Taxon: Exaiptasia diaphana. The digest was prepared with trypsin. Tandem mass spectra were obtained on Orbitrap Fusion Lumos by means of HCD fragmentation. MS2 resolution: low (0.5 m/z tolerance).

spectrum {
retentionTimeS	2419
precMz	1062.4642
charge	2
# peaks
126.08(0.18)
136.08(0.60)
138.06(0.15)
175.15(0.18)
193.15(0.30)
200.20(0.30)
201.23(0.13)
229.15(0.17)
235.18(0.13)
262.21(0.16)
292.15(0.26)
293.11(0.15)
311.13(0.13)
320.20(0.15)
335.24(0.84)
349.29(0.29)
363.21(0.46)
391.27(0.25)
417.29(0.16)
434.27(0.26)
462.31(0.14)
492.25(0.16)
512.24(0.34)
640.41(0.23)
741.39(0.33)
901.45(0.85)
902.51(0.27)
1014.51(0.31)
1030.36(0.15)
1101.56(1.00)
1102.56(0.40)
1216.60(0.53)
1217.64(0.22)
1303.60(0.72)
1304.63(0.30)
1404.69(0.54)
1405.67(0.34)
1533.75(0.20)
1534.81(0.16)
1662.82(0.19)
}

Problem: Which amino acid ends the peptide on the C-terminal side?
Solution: Arginine, written R.

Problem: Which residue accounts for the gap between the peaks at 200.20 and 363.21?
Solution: They sit 163.01 apart, and that matches tyrosine (Y) (residue mass 163.06).

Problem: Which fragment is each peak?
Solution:
m/z 175.15: y(1)
m/z 262.21: y(2)
m/z 349.29: y(3)
m/z 512.24: y(4)
m/z 640.41: y(5)
m/z 741.39: y(6)
m/z 901.45: y(7)
m/z 1014.51: y(8)
m/z 1101.56: y(9)
m/z 1216.60: y(10)
m/z 1303.60: y(11)
m/z 1404.69: y(12)
m/z 1533.75: y(13)
m/z 1662.82: y(14)
m/z 200.20: b(3)
m/z 363.21: b(4)
m/z 462.31: b(5)
m/z 126.08: b(2)-NH3
m/z 335.24: a(4)
m/z 434.27: a(5)
m/z 136.08: imm Y
m/z 902.51: y(7) iso1
m/z 1102.56: y(9) iso1
m/z 1217.64: y(10) iso1
m/z 1304.63: y(11) iso1
m/z 1405.67: y(12) iso1
m/z 1534.81: y(13) iso1

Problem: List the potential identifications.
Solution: AAGYVEETSDSIC(+57.02)TQYSSR (prob. 0.99)

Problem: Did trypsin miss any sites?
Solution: No missed sites.

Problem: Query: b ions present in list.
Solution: b3, b4 and b5.